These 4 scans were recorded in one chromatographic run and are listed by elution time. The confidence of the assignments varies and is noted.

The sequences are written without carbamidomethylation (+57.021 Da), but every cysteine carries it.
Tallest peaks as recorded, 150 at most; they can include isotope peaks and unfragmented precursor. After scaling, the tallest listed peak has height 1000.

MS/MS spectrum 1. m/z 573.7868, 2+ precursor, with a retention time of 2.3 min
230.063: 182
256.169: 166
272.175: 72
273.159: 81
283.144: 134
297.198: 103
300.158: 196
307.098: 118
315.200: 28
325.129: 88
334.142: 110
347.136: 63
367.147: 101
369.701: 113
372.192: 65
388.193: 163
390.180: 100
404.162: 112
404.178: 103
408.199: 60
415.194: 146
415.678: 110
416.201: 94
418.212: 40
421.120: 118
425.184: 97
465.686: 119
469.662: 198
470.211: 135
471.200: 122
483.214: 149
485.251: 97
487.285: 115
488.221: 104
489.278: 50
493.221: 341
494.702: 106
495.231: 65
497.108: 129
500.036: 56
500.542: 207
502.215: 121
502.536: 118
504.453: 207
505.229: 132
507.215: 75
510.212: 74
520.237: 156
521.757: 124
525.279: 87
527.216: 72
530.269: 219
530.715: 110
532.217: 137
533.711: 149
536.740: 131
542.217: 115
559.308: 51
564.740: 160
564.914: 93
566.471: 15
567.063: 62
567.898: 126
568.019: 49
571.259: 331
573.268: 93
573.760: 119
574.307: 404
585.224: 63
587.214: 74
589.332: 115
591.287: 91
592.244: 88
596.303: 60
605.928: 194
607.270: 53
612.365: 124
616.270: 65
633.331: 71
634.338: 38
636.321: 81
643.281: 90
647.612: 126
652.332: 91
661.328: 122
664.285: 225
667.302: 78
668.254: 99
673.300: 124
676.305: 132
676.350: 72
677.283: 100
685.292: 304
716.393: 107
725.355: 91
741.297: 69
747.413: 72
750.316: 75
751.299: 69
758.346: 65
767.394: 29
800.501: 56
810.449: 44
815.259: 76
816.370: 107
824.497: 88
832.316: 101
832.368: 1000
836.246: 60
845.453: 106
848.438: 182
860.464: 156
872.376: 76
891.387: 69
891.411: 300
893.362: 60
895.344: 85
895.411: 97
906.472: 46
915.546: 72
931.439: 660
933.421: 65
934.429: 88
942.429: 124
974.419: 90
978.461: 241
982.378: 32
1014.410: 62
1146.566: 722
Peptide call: SKVFNYCTK
Match probability: 85%
Other contenders: anything else (prob. 15%)
Mods: only the fixed ones; Share of listed intensity explained: 24%; Bonds covered: 6 of 8; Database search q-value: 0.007
Matched peaks: 408.199 (y3 +CTK), 571.259 (y4 +Y), 685.292 (y5 +N), 832.368 (y6 +F), 931.439 (y7 +V), 530.269 (y8 2+ +K), 315.200 (b3 +SKV), 390.180 (y3-H2O), 334.142 (y5-H2O 2+), 521.757 (y8-NH3 2+), 297.198 (b3-H2O), 1146.566 (precursor), 425.184 (internal FNY)

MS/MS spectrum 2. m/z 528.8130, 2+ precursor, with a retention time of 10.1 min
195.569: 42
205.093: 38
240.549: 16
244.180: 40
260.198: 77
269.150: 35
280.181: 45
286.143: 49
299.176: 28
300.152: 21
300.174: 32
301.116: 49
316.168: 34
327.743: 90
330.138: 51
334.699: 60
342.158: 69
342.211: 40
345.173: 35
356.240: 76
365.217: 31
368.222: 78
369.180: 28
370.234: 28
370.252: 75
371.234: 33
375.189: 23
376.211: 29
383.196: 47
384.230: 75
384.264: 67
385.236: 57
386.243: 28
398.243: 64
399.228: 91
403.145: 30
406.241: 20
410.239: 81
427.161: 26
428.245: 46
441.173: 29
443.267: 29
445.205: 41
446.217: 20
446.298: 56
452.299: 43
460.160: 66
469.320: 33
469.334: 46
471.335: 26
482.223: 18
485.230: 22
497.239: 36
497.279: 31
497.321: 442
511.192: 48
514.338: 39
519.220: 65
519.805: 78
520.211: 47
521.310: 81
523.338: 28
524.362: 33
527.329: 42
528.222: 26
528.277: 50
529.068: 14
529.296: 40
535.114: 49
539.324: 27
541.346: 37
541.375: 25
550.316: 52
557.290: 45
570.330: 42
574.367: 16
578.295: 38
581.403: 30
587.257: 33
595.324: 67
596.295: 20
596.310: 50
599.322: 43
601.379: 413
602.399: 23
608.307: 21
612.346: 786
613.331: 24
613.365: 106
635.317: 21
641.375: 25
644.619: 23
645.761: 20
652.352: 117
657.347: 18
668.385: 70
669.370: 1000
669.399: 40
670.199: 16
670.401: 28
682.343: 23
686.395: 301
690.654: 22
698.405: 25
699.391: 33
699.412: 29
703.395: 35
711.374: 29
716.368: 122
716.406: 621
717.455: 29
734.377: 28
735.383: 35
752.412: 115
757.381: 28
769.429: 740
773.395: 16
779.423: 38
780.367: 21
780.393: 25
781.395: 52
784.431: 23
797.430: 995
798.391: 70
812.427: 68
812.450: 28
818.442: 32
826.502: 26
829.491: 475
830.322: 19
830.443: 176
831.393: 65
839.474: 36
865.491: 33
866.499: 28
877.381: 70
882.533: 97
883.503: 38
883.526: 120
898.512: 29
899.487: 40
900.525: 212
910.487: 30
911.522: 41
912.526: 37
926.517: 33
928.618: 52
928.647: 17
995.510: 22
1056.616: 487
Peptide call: none found

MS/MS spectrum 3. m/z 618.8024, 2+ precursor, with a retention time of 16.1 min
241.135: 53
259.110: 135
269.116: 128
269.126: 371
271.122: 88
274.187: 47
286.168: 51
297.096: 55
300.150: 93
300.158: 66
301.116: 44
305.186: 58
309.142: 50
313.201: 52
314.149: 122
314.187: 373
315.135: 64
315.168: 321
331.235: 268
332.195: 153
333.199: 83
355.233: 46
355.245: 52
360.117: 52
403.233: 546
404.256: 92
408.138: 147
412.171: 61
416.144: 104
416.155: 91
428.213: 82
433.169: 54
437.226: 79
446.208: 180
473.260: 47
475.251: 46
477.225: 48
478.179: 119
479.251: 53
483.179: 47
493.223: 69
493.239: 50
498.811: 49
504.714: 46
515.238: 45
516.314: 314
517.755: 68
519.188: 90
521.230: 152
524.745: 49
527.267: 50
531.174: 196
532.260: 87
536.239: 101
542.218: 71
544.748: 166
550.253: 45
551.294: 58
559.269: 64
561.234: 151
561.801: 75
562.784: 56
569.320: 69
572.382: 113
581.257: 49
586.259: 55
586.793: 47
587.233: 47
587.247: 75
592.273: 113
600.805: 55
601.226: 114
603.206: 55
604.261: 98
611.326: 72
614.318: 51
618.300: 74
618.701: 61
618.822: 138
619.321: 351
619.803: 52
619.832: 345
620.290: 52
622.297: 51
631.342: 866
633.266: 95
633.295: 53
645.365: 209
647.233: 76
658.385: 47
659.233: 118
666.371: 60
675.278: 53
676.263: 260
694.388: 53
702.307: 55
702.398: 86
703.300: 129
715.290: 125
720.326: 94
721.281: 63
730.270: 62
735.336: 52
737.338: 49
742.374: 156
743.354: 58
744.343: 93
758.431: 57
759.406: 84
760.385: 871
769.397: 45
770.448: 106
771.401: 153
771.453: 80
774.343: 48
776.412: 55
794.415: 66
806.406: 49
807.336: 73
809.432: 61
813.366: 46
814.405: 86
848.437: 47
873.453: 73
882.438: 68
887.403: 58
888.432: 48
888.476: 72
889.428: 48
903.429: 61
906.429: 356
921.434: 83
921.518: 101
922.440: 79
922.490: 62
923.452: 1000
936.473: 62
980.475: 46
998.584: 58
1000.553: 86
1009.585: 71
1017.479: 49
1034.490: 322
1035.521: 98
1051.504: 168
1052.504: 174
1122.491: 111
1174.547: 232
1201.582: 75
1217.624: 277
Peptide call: no peptide assigned

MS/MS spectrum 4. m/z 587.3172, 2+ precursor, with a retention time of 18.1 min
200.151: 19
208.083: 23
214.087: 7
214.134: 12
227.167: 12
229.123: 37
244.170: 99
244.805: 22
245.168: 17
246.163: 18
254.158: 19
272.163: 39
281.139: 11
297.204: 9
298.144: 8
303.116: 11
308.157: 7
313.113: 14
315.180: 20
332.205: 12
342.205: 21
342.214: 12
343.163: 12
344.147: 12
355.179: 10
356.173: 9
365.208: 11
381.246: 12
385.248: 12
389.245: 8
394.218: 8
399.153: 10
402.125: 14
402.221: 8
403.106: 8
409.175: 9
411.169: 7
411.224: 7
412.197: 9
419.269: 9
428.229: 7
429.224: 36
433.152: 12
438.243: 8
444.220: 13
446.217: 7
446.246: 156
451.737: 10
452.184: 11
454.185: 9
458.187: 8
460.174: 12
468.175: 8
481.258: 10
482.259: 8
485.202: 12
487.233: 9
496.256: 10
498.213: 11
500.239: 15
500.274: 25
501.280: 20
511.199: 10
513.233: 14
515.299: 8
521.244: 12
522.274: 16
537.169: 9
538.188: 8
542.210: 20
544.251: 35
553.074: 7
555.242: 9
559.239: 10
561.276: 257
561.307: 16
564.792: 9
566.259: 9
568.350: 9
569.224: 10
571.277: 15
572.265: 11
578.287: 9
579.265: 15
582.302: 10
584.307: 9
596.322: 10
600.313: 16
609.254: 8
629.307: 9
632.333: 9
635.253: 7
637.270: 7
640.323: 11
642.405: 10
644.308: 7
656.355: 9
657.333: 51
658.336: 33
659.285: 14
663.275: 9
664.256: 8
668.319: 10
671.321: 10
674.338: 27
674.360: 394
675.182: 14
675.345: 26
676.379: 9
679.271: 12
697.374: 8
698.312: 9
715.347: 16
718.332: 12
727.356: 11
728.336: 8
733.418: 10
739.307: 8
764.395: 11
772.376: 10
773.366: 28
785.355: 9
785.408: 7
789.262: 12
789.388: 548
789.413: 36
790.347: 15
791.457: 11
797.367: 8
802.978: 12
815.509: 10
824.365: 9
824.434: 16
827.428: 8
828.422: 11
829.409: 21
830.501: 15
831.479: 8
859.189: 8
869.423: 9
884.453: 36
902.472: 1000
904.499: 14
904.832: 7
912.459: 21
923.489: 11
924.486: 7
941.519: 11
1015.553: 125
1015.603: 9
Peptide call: GTIIDQNEKR
Match probability: 60%
Other contenders: anything else (prob. 40%)
Matched peaks: 674.360 (y5), 789.388 (y6 +D), 902.472 (y7 +I), 451.737 (y7 2+), 1015.553 (y8 +I), 272.163 (b3 +GTI), 385.248 (b4 +I), 500.274 (b5 +D), 656.355 (y5-H2O), 657.333 (y5-NH3), 342.205 (internal IID), 658.336 (y5-NH3 iso1)

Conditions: Proteins were subjected to digestion with trypsin. Spectra were acquired on timsTOF Pro.